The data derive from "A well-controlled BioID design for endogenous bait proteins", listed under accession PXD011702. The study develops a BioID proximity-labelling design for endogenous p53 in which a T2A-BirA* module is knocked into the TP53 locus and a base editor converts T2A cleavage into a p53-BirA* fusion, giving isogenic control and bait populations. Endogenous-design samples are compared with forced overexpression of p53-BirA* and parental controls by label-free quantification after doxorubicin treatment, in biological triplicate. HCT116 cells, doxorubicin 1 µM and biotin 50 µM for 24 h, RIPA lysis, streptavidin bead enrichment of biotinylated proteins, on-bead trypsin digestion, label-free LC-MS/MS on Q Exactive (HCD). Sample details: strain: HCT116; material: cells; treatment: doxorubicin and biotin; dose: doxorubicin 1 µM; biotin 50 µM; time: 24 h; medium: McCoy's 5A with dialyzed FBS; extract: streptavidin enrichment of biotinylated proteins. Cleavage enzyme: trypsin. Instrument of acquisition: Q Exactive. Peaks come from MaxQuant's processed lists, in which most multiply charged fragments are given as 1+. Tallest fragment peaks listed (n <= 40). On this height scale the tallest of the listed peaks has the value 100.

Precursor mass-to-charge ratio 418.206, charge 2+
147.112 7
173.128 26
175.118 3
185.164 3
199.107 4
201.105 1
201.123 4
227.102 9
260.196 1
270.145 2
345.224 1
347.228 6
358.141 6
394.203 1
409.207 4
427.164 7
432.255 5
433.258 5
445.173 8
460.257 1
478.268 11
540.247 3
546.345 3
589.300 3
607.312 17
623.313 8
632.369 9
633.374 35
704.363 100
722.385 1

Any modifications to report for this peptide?
No modification to report.

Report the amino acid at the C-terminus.
Lysine, symbol K.

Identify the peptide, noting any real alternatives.
MPEMSIK - secure

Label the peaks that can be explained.
147.112 -> y1 | 260.196 -> y2 | 347.228 -> y3 | 478.268 -> y4 | 607.312 -> y5 | 704.363 -> y6 | 358.141 -> b3 | 460.257 -> y4-H2O | 589.300 -> y5-H2O | 201.105 -> a2 | 173.128 -> int SI-CO | 199.107 -> int PE-CO | 201.123 -> int SI | 227.102 -> int PE | 445.173 -> int PEMS

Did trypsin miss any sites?
Zero.

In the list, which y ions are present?
y1, y2, y3, y4, y5 and y6.

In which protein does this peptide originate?
Neuroblast differentiation-associated protein AHNAK (AHNAK, Q09666), residues 1441 to 1447.